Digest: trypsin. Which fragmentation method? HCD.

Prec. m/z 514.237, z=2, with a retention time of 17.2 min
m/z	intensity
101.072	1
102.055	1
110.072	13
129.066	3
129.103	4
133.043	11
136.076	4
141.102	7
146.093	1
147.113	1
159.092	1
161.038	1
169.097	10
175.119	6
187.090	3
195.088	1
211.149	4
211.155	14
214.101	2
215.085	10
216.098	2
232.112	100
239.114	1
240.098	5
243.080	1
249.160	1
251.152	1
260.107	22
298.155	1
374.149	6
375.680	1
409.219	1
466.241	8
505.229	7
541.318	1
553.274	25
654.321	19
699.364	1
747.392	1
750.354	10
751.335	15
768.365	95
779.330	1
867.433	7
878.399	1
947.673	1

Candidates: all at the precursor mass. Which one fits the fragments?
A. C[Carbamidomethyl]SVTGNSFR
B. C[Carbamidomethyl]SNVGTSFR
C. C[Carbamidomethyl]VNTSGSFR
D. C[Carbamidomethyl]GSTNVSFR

Answer: C
Compare the matched b and y ions: 3 for A, 3 for B, 9 for C and 3 for D.

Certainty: firm, 99%
Fragment ions: y1 (175.12); y3 (409.22); y4 (466.24); y5 (553.27); y6 (654.32); y7 (768.37); y8 (867.43); b2 (260.11); b3 (374.15); y7-H2O (750.35); y7-NH3 (751.34); y7-H2O++ (375.68); a1 (133.04); a2 (232.11); precursor-H2O++ (505.23); internal NT (216.10)